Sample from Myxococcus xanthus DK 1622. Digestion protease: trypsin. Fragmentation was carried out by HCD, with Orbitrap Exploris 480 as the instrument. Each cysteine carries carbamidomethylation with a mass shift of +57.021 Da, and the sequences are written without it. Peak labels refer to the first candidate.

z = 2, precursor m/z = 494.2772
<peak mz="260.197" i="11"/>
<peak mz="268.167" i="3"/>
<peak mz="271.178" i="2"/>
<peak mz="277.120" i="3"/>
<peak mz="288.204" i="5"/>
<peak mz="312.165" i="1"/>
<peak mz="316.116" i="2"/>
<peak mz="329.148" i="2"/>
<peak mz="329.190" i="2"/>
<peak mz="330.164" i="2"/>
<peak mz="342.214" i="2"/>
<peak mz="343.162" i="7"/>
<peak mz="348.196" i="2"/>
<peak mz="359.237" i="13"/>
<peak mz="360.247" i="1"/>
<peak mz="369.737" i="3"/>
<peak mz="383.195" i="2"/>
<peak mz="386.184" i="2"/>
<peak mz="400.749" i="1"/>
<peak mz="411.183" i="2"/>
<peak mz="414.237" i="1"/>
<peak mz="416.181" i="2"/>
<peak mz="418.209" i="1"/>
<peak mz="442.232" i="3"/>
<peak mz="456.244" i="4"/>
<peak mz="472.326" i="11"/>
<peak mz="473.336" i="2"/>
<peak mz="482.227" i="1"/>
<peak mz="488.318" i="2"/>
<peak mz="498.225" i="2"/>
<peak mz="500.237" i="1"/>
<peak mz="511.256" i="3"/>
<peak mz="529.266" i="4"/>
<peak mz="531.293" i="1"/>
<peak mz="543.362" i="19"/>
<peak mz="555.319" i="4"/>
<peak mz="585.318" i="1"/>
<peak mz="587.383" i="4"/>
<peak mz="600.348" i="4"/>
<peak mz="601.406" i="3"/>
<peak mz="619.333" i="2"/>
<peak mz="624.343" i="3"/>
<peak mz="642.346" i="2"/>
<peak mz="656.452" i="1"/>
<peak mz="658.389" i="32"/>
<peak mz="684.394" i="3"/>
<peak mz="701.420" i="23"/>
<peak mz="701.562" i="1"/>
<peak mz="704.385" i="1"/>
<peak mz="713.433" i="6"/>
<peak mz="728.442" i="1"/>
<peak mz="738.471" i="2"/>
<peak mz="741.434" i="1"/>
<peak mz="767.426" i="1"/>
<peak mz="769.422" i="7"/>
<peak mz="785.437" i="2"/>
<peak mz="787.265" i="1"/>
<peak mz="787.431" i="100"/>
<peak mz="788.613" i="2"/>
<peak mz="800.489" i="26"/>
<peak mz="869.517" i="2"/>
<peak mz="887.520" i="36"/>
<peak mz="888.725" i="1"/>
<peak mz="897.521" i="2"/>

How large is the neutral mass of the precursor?
986.540 Da; that is (m/z − 1.00728) times 2.

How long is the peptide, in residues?
A total of 9 residues.

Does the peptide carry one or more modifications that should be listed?
The answer is no.

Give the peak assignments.
288.204 = y2+; 359.237 = y3+; 472.326 = y4+; 543.362 = y5+; 658.389 = y6+; 787.431 = y7+; 330.164 = b3+; 271.178 = y2-NH3+; 342.214 = y3-NH3+; 769.422 = y7-H2O+; 498.225 = b5-H2O+; 316.116 = internal EDA

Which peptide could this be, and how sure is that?
SIEDALAIR (secure)